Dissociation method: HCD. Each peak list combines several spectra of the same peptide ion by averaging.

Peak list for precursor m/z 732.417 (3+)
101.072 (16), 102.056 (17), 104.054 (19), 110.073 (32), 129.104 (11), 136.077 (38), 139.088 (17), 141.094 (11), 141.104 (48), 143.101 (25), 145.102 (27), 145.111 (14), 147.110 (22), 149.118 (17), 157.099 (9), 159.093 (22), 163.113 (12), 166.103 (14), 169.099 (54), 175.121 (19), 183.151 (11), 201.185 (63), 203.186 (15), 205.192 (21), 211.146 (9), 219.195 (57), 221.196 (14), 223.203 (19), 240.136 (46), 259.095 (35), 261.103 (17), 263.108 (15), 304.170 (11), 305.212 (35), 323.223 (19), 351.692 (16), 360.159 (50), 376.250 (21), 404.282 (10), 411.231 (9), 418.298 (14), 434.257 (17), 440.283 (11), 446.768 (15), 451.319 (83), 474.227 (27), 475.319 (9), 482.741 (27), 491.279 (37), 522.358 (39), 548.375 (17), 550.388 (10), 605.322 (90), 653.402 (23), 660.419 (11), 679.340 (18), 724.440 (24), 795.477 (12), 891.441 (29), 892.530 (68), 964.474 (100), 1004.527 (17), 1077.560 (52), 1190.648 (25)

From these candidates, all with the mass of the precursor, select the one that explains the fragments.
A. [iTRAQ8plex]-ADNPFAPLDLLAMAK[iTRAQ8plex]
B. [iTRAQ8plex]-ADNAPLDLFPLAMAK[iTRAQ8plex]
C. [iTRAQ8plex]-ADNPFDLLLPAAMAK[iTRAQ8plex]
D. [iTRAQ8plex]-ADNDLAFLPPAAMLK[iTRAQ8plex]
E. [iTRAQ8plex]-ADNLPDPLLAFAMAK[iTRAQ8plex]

The peptide is [iTRAQ8plex]-ADNPFDLLLPAAMAK[iTRAQ8plex] (C). Count of matched b and y ions: 7 for A, 7 for B, 13 for C, 4 for D and 7 for E.

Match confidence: 99%
Peak annotations:
imm M	104.05
PAA internal	240.14
cleaved tag	305.21
PFD internal	360.16
b1	376.25
y6(2+)	446.77
y1	451.32
b2	491.28
y2	522.36
b3	605.32
y3	653.40
y4	724.44
y5	795.48
y6	892.53
b6	964.47
b7	1077.56
b8	1190.65